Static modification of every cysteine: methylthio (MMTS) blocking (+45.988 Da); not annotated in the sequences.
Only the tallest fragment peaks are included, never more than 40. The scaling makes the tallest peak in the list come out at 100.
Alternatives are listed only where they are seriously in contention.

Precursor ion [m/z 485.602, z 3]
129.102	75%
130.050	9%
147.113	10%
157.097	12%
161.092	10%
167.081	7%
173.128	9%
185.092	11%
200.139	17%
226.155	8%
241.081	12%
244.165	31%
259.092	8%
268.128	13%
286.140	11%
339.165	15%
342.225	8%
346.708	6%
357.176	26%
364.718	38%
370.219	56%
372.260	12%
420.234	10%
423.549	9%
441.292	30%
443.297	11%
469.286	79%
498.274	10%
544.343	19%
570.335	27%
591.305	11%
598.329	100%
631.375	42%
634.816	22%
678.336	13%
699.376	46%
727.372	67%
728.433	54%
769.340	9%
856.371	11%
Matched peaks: 129.102 [y(1)-H2O]; 147.113 [y(1)]; 157.097 [int. PS-CO]; 167.081 [int. PS-H2O]; 185.092 [int. PS]; 200.139 [int. AK]; 226.155 [y(2)-H2O]; 241.081 [int. EE-H2O]; 244.165 [y(2)]; 259.092 [int. EE]; 268.128 [int. PST-H2O]; 286.140 [int. PST]; 342.225 [a(4)]; 357.176 [int. PSTA]; 364.718 [y(7)++]; 370.219 [b(4)]; 372.260 [y(3)]; 420.234 [y(8)-H2O++]; 441.292 [a(5)]; 443.297 [y(4)]; 469.286 [b(5)]; 544.343 [y(5)]; 570.335 [a(6)]; 598.329 [b(6)]; 631.375 [y(6)]; 699.376 [a(7)]; 727.372 [b(7)]; 728.433 [y(7)]
Best match: RAAAVEEPSTAKPK
P(correct): 0.99
Formula: C62H107N19O21 | Monoisotopic mass: 1453.7889 Da | Cleavages seen: 10 of 13 | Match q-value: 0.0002 | Observed mass: 1453.784 Da | Peptide ends: one end was not made by the enzyme | Order taken from the database: R1-A4

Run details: The sample was prepared from Marchantia polymorpha. Digestion was done with trypsin. MS/MS on Orbitrap Exploris 480, fragmentation by HCD.